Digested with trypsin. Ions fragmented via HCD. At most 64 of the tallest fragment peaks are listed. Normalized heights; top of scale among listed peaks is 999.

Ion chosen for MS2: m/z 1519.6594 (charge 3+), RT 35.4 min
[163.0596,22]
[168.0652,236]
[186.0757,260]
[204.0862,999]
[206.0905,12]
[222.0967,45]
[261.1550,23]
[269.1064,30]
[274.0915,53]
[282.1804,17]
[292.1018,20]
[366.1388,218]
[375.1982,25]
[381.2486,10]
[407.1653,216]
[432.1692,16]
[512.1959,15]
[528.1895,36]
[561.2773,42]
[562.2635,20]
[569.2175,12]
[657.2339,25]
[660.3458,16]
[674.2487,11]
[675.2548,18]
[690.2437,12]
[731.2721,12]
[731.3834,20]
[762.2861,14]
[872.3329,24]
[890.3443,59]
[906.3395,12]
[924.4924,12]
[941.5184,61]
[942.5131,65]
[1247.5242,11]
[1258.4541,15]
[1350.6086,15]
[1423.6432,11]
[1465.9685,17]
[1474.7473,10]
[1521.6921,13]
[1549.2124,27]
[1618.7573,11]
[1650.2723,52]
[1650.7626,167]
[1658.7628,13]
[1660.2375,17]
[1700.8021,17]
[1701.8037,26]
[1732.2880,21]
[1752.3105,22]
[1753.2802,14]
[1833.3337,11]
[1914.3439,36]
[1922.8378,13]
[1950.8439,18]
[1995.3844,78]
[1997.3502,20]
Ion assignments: no ion series assigned
Match: no confident match